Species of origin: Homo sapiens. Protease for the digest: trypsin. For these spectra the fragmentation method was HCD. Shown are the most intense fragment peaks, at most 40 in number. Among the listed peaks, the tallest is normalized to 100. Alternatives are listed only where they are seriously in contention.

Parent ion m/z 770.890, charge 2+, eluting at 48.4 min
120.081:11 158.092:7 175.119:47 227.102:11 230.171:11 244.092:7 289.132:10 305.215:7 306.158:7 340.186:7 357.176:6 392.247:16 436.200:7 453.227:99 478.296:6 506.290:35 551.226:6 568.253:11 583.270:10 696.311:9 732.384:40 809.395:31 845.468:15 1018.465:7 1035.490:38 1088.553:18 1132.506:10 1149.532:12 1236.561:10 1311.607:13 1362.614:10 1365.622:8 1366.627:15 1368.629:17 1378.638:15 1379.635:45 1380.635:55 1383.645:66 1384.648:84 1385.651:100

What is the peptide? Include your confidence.
1) [TMTpro]-SNPEIQDFMR, 0.99

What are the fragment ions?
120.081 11 imm F
158.092 7 y(1)-NH3
175.119 47 y(1)
227.102 11 int PE
230.171 11 unassigned
244.092 7 int QD
289.132 10 y(2)-NH3
305.215 7 intact tag
306.158 7 y(2)
340.186 7 int PEI
357.176 6 int IQD
392.247 16 b(1)
436.200 7 y(3)-NH3
453.227 99 y(3)
478.296 6 a(2)
506.290 35 b(2)
551.226 6 y(4)-NH3
568.253 11 y(4)
583.270 10 int PEIQD
696.311 9 y(5)
732.384 40 b(4)
809.395 31 y(6)
845.468 15 b(5)
1018.465 7 y(8)-NH3
1035.490 38 y(8)
1088.553 18 b(7)
1132.506 10 y(9)-NH3
1149.532 12 y(9)
1236.561 10 unassigned
1311.607 13 unassigned
1362.614 10 unassigned
1365.622 8 unassigned
1366.627 15 unassigned
1368.629 17 unassigned
1378.638 15 unassigned
1379.635 45 unassigned
1380.635 55 unassigned
1383.645 66 unassigned
1384.648 84 unassigned
1385.651 100 unassigned

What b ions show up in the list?
b1, b2, b4, b5 and b7.